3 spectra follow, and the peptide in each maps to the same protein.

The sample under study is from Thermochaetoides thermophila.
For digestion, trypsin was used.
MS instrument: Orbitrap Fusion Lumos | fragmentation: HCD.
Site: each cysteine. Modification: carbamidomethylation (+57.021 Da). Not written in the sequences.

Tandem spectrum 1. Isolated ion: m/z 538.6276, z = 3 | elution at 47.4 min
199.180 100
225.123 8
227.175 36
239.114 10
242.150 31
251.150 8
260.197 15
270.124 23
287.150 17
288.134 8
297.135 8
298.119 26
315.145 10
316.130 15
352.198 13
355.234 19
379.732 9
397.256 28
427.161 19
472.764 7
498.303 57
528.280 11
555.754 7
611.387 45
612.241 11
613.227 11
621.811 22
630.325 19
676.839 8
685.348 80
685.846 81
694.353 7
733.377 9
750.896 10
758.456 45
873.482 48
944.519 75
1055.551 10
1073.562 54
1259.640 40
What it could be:
* ILQWEADFLTHLK 0.99
Fragment matches:
mz,ion
199.180,a2
227.175,b2
239.114,int TH
242.150,int LQ
251.150,int HL
260.197,y2
287.150,int QW-CO
288.134,int WE-CO
298.119,int WE-H2O
315.145,int QW
316.130,int WE
352.198,int LTH
355.234,b3
379.732,y6²⁺
397.256,y3
472.764,y8²⁺
498.303,y4
528.280,y9-H2O²⁺
611.387,y5
621.811,y10-NH3²⁺
630.325,y10²⁺
685.348,y11-H2O²⁺
685.846,y11-NH3²⁺
694.353,y11²⁺
750.896,y12²⁺
758.456,y6
873.482,y7
944.519,y8
1055.551,y9-H2O
1073.562,y9
1259.640,y10

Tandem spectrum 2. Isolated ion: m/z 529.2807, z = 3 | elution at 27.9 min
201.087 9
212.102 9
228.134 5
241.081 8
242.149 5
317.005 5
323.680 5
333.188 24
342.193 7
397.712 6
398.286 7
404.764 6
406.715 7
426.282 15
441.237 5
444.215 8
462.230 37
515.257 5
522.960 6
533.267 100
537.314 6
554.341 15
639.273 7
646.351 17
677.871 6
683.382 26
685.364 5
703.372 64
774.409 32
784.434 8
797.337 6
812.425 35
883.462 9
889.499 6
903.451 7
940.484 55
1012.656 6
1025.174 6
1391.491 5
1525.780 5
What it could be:
* IRGVQEEAGLAETGR 0.99
Fragment matches:
mz,ion
201.087,int EA
228.134,int VQ
242.149,int AGL
323.680,y6²⁺
333.188,y3
342.193,b6²⁺
397.712,b7-H2O²⁺
398.286,a4
406.715,b7²⁺
426.282,b4
444.215,y4-H2O
462.230,y4
515.257,y5-H2O
533.267,y5
537.314,b5-NH3
554.341,b5
646.351,y6
683.382,b6
685.364,y7-H2O
703.372,y7
774.409,y8
784.434,a7
812.425,b7
883.462,b8
903.451,y9
940.484,b9

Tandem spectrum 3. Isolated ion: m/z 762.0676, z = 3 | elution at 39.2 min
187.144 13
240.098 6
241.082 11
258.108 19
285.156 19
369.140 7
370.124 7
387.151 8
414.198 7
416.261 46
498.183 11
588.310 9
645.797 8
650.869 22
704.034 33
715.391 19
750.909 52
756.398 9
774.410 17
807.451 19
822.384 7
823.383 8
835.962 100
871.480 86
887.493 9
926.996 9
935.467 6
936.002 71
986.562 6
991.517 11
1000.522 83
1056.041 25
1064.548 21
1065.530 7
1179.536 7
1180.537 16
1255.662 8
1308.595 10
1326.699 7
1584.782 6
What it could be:
* GVQEEAGLAETGRVLSVGDGIAR 0.99
Fragment matches:
mz,ion
240.098,int QE-H2O
258.108,int QE
285.156,b3
369.140,int QEE-H2O
387.151,int QEE
414.198,b4
416.261,y4
588.310,y6
650.869,y13²⁺
715.391,y14²⁺
750.909,y15²⁺
756.398,parent-NH3³⁺
774.410,y8
807.451,y16²⁺
835.962,y17²⁺
871.480,y18²⁺
887.493,y9
926.996,y19-H2O²⁺
936.002,y19²⁺
986.562,y10
991.517,y20-H2O²⁺
1000.522,y20²⁺
1056.041,y21-NH3²⁺
1064.548,y21²⁺

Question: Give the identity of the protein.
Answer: ATP synthase subunit alpha (CTHT_0073120, G0SHR7, Chaetomium thermophilum).

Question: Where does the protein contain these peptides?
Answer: IRGVQEEAGLAETGR (57-71), GVQEEAGLAETGRVLSVGDGIAR (59-81), ILQWEADFLTHLK (502-514).

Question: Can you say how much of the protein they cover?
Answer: 7%, that is 38 of 552 residues.